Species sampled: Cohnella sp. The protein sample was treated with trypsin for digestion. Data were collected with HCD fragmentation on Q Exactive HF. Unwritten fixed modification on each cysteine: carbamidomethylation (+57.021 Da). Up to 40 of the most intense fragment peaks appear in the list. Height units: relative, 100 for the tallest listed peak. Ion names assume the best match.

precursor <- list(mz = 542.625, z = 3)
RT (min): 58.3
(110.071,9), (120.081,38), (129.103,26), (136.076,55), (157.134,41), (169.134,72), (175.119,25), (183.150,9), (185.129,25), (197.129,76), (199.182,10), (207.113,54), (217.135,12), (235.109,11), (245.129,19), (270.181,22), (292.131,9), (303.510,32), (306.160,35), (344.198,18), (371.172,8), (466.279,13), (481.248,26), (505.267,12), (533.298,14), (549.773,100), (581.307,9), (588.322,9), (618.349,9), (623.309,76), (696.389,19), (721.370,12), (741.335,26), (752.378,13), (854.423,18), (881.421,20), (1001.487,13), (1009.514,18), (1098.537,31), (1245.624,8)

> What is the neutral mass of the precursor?
1624.853 Da, calculated as (m/z − 1.00728) × 3.

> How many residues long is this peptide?
The peptide has 13 residues.

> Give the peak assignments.
m/z 175.119: y1 +R
m/z 466.279: y3 +YK
m/z 581.307: y4 +D
m/z 741.335: y5 +C
m/z 371.172: y5^2
m/z 854.423: y6 +L
m/z 1001.487: y7 +F
m/z 1098.537: y8 +P
m/z 549.773: y8^2
m/z 1245.624: y9 +F
m/z 623.309: y9^2
m/z 721.370: y11^2 +PV
m/z 481.248: y11^3
m/z 185.129: b2 +LA
m/z 157.134: a2
m/z 169.134: PV-CO internal
m/z 197.129: PV internal
m/z 217.135: FP-CO internal
m/z 245.129: FP internal
m/z 344.198: PVF internal
m/z 588.322: PVFPF internal
m/z 120.081: Imm-F
m/z 136.076: Imm-Y

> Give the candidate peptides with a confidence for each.
LAPVFPFLCDYKR - confident
Apparently also in the isolation window: AYGVLIKEFALDMR (3+, m/z 542.63): b2 235.109, b3 292.131, y2 306.160, y6 752.378, y7 881.421, y8 1009.514